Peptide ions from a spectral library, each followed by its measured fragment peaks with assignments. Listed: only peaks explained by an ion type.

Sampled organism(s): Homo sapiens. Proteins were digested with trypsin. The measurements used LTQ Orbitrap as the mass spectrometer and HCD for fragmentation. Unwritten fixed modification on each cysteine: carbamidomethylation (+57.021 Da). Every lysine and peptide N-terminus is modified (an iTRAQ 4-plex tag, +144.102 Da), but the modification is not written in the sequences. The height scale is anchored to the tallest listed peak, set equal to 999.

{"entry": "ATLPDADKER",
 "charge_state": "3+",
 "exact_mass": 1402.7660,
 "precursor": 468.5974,
 "peak_list": {"158.092": [66, "y1-NH3"], "175.119": [302, "y1"], "213.087": [37, "int. PD"], "216.150": [67, "b1"], "288.684": [568, "y3++"], "299.186": [88, "b2-H2O"], "317.197": [113, "b2"], "373.203": [41, "y5-NH3++"], "381.716": [999, "y5++"], "384.237": [88, "int. KE-H2O"], "399.151": [44, "int. PDAD"], "402.249": [222, "int. KE"], "402.285": [114, "a3"], "412.270": [65, "b3-H2O"], "430.281": [134, "b3"], "462.594": [46, "precursor-H2O+++"], "487.756": [377, "y7++"], "544.296": [44, "y8++"], "576.361": [120, "y3"], "588.314": [68, "int. ADKE"], "594.822": [40, "y9++"], "642.361": [220, "b5"], "691.388": [40, "y4"], "762.426": [63, "y5"], "800.393": [33, "int. PDADKE"], "974.505": [54, "y7"]}}
Confidence: firm, 99%

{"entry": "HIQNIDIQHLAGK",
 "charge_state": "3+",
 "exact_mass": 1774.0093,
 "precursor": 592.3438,
 "peak_list": {"110.071": [653, "imm. H"], "145.109": [335, "intact tag"], "251.150": [81, "int. HL"], "291.215": [696, "y1"], "348.236": [421, "y2"], "419.273": [999, "y3"], "532.357": [421, "y4"], "637.354": [131, "b4"], "669.420": [131, "y5"], "865.463": [69, "b6"]}}
Confidence: firm, 99%

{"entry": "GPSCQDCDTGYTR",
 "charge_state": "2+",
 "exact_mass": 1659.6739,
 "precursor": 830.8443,
 "peak_list": {"112.087": [45, "imm. R-NH3"], "136.076": [139, "imm. Y"], "158.092": [64, "y1-NH3"], "174.139": [59, "a1"], "175.119": [78, "y1"], "202.133": [44, "b1"], "276.166": [51, "y2"], "358.223": [60, "a3"], "368.207": [211, "b3-H2O"], "386.217": [75, "b3"], "422.202": [37, "y3-NH3"], "439.229": [42, "y3"], "479.224": [33, "y4-NH3"], "496.251": [172, "y4"], "518.253": [76, "a4"], "528.238": [35, "b4-H2O"], "546.248": [59, "b4"], "580.273": [38, "y5-NH3"], "597.298": [999, "y5"], "646.314": [37, "a5"], "674.307": [98, "b5"], "712.326": [52, "y6"], "730.282": [41, "y12++"], "730.785": [42, "y12++ 13C"], "789.333": [185, "b6"], "821.838": [32, "precursor-H2O++"], "822.336": [41, "precursor-NH3++"], "872.354": [108, "y7"]}}
Confidence: firm, 99%

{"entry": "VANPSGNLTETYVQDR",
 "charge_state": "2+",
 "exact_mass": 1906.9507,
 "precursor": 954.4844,
 "peak_list": {"136.075": [34, "imm. Y"], "158.092": [44, "y1-NH3"], "175.119": [89, "y1"], "216.186": [69, "a1"], "244.181": [137, "b1"], "290.147": [28, "y2"], "315.218": [45, "b2"], "401.265": [191, "a3"], "418.203": [82, "y3"], "429.260": [999, "b3"], "517.272": [83, "y4"], "526.313": [84, "b4"], "680.335": [75, "y5"], "781.382": [70, "y6"], "784.406": [46, "b7"]}}
Confidence: firm, 99%

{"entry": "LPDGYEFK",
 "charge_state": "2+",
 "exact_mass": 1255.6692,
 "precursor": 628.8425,
 "peak_list": {"136.076": [209, "imm. Y"], "213.086": [123, "int. PD"], "230.199": [108, "a1"], "258.194": [110, "b1"], "270.108": [73, "int. PDG"], "291.217": [764, "y1"], "438.285": [999, "y2"], "470.275": [339, "b3"], "500.250": [78, "y7++"], "549.317": [198, "y3-H2O"], "567.327": [189, "y3"], "787.412": [382, "y5"], "999.496": [160, "y7"]}}
Confidence: firm, 99%